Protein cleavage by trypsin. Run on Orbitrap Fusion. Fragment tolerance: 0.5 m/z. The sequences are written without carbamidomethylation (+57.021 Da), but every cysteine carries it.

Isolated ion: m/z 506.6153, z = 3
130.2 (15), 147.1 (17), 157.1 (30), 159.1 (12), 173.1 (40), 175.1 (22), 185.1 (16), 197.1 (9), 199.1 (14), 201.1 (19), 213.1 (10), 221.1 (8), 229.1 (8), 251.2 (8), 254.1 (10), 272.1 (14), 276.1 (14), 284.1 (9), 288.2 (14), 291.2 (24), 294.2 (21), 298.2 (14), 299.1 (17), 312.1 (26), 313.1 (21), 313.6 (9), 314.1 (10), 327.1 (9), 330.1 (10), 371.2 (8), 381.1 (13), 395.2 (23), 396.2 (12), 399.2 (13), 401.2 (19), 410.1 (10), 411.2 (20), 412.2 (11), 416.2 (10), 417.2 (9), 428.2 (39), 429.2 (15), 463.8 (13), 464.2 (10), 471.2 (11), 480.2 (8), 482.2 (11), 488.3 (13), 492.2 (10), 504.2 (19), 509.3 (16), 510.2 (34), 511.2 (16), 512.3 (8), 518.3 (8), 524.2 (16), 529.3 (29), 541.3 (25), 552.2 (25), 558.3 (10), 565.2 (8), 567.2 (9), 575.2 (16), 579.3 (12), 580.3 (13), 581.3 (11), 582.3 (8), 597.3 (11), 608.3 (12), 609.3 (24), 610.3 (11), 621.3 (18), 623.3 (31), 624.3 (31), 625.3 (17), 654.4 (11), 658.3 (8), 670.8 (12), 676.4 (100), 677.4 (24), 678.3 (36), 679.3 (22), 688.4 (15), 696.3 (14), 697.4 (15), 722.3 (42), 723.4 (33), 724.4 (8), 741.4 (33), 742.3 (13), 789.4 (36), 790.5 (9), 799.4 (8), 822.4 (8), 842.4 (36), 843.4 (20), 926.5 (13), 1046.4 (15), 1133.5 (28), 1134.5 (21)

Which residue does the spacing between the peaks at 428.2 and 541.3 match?
Gap 113.1: leucine or isoleucine (L/I), residue mass 113.1.

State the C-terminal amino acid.
K, lysine.

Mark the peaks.
147.1 y1+ +K | 291.2 y3+ +SG | 428.2 y4+ +H | 541.3 y5+ +L | 654.4 y6+ +L | 741.4 y7+ +S | 371.2 y7++ | 842.4 y8+ +T | 1133.5 y11+ +SGF | 185.1 b2+ +IA | 272.1 b3+ +S | 529.3 b6+ +LSG | 676.4 b7+ +F | 411.2 y4-NH3+ | 254.1 b3-H2O+ | 480.2 b10-H2O++ | 157.1 a2+ | 429.2 y4+ isotope | 677.4 b7+ isotope | 742.3 y7+ isotope | 843.4 y8+ isotope | 1134.5 y11+ isotope

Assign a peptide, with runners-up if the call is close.
IASLSGFTSLLHSGK - firm

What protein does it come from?
33 kDa chaperonin (hslO, Q112R6), residues 198 to 212.

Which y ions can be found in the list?
y1, y3, y4, y5, y6, y7, y8 and y11.